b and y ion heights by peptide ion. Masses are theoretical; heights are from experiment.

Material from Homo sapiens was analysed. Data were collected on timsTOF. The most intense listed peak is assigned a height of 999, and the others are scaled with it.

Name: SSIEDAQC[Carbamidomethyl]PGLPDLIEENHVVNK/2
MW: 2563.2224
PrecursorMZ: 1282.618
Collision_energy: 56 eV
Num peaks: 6
603.262 673 b6
891.351 116 b8
1081.564 526 y9
1194.648 347 y10
1370.589 999 b13
1406.727 252 y12

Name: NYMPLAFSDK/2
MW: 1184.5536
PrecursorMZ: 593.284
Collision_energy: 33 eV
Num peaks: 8
278.114 329 b2
409.154 315 b3
496.240 442 y4
567.277 241 y5
680.361 267 y6
777.414 999 y7
908.455 197 y8
1071.518 504 y9

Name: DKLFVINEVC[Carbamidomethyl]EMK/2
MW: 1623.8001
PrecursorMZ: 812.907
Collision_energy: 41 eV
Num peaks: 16
244.129 341 b2
357.213 999 b3
407.196 219 y3
504.282 761 b4
567.227 317 y4
603.350 366 b5
666.295 414 y5
716.434 585 b6
795.338 378 y6
830.477 280 b7
909.380 700 y7
959.520 207 b8
1022.465 299 y8
1121.533 238 y9
1381.685 335 y11
1478.702 201 b12

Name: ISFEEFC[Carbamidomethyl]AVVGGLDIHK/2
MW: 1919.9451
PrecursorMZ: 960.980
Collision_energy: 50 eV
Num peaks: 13
284.172 978 y2
397.256 999 y3
477.234 759 b4
512.283 677 y4
606.277 593 b5
682.388 291 y6
739.410 635 y7
753.345 656 b6
838.478 687 y8
937.547 94 y9
1168.614 552 y11
1315.683 94 y12
1573.768 801 y14

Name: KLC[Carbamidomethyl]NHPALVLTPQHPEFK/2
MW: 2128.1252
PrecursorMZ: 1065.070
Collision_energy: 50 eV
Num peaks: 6
520.277 500 y4
653.319 833 b5
882.447 999 y7
983.495 333 y8
1146.645 621 b10
1476.821 222 y13

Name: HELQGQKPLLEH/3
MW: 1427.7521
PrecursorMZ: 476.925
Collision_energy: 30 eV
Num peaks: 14
267.109 500 b2
380.193 128 b3
398.203 289 y3
508.251 216 b4
511.287 366 y4
516.285 316 b9 2+
525.291 394 y9 2+
565.273 616 b5
581.833 405 y10 2+
608.340 999 y5
637.349 560 b11 2+
693.331 294 b6
736.435 355 y6
1031.563 250 b9

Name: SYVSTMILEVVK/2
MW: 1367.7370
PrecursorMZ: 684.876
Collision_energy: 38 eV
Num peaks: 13
246.181 395 y2
251.103 500 b2
345.250 999 y3
350.171 423 b3
437.203 375 b4
474.292 937 y4
538.251 229 b5
587.376 368 y5
700.460 541 y6
831.501 486 y7
932.549 402 y8
1019.581 278 y9
1118.649 472 y10

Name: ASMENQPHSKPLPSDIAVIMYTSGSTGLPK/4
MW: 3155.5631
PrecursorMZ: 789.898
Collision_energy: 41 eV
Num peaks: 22
414.271 373 y4
419.159 500 b4
515.319 745 y5
533.202 82 b5
602.351 649 y6
604.280 492 b11 2+
659.372 626 y7
661.261 999 b6
709.348 388 b13 2+
746.404 671 y8
810.378 813 b15 2+
847.452 895 y9
866.920 529 b16 2+
902.438 552 b17 2+
951.973 701 b18 2+
982.405 82 b9
1008.515 574 b19 2+
1010.515 365 y10
1110.500 365 b10
1141.556 440 y11
1155.567 559 b21 2+
1320.636 328 b12

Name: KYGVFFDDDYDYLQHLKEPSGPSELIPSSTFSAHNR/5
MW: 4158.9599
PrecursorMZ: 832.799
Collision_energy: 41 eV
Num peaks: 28
289.162 185 y2
298.166 164 b5 2+
448.255 286 b4
460.223 391 y8 2+
497.258 154 y4
503.739 251 y9 2+
552.265 119 y10 2+
584.290 360 y5
595.324 213 b5
608.807 999 y11 2+
731.358 206 y6
742.392 147 b6
821.359 391 b13 2+
832.406 220 y7
850.424 161 y16 2+
857.419 280 b7
919.438 213 y8
942.466 307 y18 2+
972.446 115 b8
1006.470 38 y9
1074.507 77 b17 2+
1087.473 262 b9
1103.523 220 y10
1127.577 182 y21 2+
1139.029 45 b18 2+
1260.135 178 y23 2+
1329.691 73 y12
1365.563 84 b11

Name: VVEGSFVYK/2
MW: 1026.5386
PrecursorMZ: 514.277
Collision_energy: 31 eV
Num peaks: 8
310.176 469 y2
409.245 315 y3
556.313 473 y4
619.309 324 b6
643.345 355 y5
700.366 999 y6
829.409 872 y7
928.477 508 y8

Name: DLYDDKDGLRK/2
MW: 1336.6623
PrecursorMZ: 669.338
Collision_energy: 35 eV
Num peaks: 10
392.182 761 b3
473.319 928 y4
588.346 951 y5
622.235 404 b5
716.441 749 y6
750.330 238 b6
831.468 357 y7
865.357 999 b7
946.495 559 y8
1109.559 428 y9

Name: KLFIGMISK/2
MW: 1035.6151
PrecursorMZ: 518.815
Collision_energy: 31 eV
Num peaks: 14
234.145 202 y2
242.186 202 b2
347.229 266 y3
389.255 310 b3
478.269 278 y4
502.339 152 b4
535.291 567 y5
559.360 99 b5
648.375 304 y6
690.401 193 b6
795.443 999 y7
803.485 55 b7
890.517 196 b8
908.527 584 y8

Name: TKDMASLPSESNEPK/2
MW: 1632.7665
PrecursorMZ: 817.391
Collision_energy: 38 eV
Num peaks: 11
345.177 588 b3
487.251 681 y4
547.254 799 b5
574.283 611 y5
634.286 599 b6
747.371 905 b7
844.423 317 b8
887.411 858 y8
931.455 787 b9
1087.527 247 y10
1390.615 999 b13